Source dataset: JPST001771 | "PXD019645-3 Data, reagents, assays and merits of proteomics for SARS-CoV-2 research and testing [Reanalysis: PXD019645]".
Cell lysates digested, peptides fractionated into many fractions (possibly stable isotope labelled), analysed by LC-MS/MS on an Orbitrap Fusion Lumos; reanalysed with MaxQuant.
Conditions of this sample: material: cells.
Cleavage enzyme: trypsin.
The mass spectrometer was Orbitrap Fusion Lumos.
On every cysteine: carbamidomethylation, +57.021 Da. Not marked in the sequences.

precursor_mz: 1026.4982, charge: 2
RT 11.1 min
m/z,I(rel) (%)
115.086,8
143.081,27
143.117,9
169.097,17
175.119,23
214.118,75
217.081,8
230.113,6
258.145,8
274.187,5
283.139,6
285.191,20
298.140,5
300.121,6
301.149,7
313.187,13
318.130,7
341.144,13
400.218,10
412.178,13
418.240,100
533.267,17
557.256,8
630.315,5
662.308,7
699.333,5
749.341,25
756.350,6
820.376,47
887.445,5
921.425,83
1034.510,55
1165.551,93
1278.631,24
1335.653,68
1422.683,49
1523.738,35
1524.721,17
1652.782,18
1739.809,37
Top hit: AAAVSETSGLMLTASEDGSVR, 0.99
Molecular formula: C83H142N24O34S; Theoretical neutral mass: 2050.9841 Da; Error: -1.1 ppm; Share of listed intensity explained: 89%; Neutral mass: 2050.982 Da; Residues the ladder does not order: G18-S19
Explained peaks: a2 115.086 | b2 143.081 | y1 175.119 | b3 214.118 | int SE 217.081 | int AVS 258.145 | y2 274.187 | a4 285.191 | int SET-18 300.121 | b4 313.187 | int SET 318.130 | b5 400.218 | y4 418.240 | y5 533.267 | y6 662.308 | b8-18 699.333 | y7 749.341 | b9-18 756.350 | y8 820.376 | b10 887.445 | y9 921.425 | y10 1034.510 | y11 1165.551 | y12 1278.631 | y13 1335.653 | y14 1422.683 | y15 1523.738 | y16 1652.782 | y17 1739.809